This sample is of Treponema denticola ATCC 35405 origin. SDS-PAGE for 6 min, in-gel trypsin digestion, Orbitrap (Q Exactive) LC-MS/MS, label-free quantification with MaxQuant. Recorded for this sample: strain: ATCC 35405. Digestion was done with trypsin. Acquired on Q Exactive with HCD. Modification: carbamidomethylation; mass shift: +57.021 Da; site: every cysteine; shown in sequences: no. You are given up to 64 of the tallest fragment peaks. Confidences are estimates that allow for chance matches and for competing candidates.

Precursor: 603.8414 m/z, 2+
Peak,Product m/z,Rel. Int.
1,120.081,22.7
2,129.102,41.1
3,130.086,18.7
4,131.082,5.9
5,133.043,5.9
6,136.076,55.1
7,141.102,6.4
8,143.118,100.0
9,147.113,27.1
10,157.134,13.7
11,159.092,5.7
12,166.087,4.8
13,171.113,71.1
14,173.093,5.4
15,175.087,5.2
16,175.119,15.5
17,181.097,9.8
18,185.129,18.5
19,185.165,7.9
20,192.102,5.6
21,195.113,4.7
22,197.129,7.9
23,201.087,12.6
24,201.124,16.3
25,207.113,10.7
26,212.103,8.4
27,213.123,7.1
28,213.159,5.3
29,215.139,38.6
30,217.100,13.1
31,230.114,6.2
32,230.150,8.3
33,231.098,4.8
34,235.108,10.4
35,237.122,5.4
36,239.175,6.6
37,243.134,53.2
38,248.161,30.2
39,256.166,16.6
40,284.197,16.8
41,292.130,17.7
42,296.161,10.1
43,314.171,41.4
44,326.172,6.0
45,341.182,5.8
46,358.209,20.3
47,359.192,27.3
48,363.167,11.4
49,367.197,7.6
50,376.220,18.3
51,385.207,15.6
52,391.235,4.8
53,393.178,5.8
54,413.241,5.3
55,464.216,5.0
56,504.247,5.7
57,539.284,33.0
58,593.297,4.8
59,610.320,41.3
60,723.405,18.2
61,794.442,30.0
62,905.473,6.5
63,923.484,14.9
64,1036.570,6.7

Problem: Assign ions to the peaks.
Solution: 143.118 [a2], 171.113 [b2], 136.076 [imm Y], 243.134 [int LE], 314.171 [int LEA], 610.320 [y5], 129.102 [y1-H2O], 215.139 [int LE-CO], 539.284 [y4], 248.161 [y2], 794.442 [y7], 359.192 [y3-NH3], 147.113 [y1], 358.209 [y3-H2O], 130.086 [y1-NH3], 185.129 [int AI], 376.220 [y3], 723.405 [y6], 292.130 [int YQ], 284.197 [b3], 256.166 [int AIA], 385.207 [int EAIA], 923.484 [y8], 157.134 [int AI-CO], 201.087 [int EA], 363.167 [int AYQ], 207.113 [int AY-CO], 235.108 [int AY], 296.161 [int LEA-H2O], 212.103 [int QT-H2O], 230.150 [y2-H2O], 185.165 [int VL-CO], 1036.570 [y9], 905.473 [y8-H2O], 230.114 [int QT], 393.178 [int YQT], 173.093 [int EA-CO], 213.159 [int VL], 413.241 [b4], 464.216 [int AYQT], 593.297 [y5-NH3]

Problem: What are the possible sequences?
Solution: AVLEAIAYQTK
Chance of being right: 99%

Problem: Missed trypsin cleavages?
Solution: None present.

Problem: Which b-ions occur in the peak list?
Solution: b2, b3 and b4.

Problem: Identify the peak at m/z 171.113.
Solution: m/z: 171.113 | Ion: b2 | Description: the first 2 residues (AV), charge 1+

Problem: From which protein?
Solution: Glycerol kinase (glpK, Q73LE9), residues 378 to 388.